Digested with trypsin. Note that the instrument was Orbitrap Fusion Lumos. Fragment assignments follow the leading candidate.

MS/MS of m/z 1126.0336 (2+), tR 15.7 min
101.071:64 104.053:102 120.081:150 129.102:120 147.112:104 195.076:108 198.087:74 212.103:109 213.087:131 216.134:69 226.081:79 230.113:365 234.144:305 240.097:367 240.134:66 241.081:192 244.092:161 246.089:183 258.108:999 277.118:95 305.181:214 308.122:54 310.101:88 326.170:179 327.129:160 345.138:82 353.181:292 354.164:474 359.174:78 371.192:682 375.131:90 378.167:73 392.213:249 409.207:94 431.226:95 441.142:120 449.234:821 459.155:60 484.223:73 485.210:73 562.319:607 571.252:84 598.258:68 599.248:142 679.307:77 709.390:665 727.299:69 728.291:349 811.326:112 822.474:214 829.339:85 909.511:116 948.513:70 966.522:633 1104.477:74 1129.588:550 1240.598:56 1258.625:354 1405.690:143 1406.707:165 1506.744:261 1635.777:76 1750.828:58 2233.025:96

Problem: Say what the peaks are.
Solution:
m/z 147.112: y1
m/z 234.144: y2
m/z 305.181: y3
m/z 392.213: y4
m/z 449.234: y5
m/z 562.319: y6
m/z 709.390: y7
m/z 822.474: y8
m/z 966.522: y10
m/z 1129.588: y11
m/z 1258.625: y12
m/z 1405.690: y13
m/z 1506.744: y14
m/z 1635.777: y15
m/z 258.108: b2
m/z 371.192: b3
m/z 129.102: y1-H2O
m/z 216.134: y2-H2O
m/z 431.226: y5-H2O
m/z 948.513: y10-H2O
m/z 240.097: b2-H2O
m/z 241.081: b2-NH3
m/z 353.181: b3-H2O
m/z 354.164: b3-NH3
m/z 484.223: b4-H2O
m/z 485.210: b4-NH3
m/z 598.258: b5-H2O
m/z 599.248: b5-NH3
m/z 727.299: b6-H2O
m/z 728.291: b6-NH3
m/z 829.339: b7-NH3
m/z 101.071: a1
m/z 230.113: a2
m/z 226.081: int. NE-H2O
m/z 244.092: int. NE
m/z 246.089: int. MN
m/z 277.118: int. FE
m/z 308.122: int. YGS
m/z 327.129: int. NET-H2O
m/z 345.138: int. NET
m/z 359.174: int. IMN
m/z 375.131: int. MNE
m/z 378.167: int. ETF
m/z 104.053: Imm-M
m/z 120.081: Imm-F

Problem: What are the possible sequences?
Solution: {"QEIMNETFEYGSLFLGSASK": "99%"}

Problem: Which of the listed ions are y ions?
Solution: y1, y2, y3, y4, y5, y6, y7, y8, y10, y11, y12, y13, y14 and y15.

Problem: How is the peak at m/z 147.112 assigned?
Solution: That peak, m/z 147.112, is y1: the last residue (K), charge 1+.

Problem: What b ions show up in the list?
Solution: b2 and b3.